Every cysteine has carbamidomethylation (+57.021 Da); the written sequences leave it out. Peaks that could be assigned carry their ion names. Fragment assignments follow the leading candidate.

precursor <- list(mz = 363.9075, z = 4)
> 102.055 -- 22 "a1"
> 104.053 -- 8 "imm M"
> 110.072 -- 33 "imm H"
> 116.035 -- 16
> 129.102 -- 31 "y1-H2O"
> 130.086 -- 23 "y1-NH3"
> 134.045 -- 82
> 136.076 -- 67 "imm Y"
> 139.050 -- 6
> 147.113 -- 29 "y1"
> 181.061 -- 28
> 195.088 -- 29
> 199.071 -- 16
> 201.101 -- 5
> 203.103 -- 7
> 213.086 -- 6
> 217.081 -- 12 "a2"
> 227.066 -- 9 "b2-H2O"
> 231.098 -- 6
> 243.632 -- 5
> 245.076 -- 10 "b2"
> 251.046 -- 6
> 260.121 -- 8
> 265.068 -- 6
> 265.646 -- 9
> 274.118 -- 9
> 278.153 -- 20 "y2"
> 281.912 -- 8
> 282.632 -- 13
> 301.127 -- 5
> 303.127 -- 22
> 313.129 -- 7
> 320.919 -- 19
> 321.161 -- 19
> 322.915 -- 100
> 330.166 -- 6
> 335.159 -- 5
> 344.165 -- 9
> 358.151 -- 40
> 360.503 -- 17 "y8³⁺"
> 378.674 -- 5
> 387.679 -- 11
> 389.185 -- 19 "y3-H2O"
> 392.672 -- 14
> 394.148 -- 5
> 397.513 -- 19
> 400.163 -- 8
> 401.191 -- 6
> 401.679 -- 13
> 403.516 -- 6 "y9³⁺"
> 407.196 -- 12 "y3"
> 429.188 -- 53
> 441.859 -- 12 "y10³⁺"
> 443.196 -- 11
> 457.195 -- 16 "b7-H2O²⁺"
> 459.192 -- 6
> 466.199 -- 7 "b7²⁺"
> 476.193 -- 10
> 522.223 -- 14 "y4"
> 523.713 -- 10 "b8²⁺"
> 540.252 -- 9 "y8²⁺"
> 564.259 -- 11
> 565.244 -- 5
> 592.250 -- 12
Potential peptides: {"EDETRYHN(deam)EMK": "very high, 99%"}
Modifications: deamidation on N8
Elemental formula: C59H89N17O24S
Source protein: Transcription factor A, mitochondrial (TFAM, Q00059)
Protein's organism: Homo sapiens
Precursor neutral mass: 1451.601 Da

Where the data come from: Sample source (organism): Homo sapiens. Sample conditions: material: colorectal tissue, microdissected cells (FFPE); clinical group: adenoma. For digestion, trypsin was used. These are HCD spectra.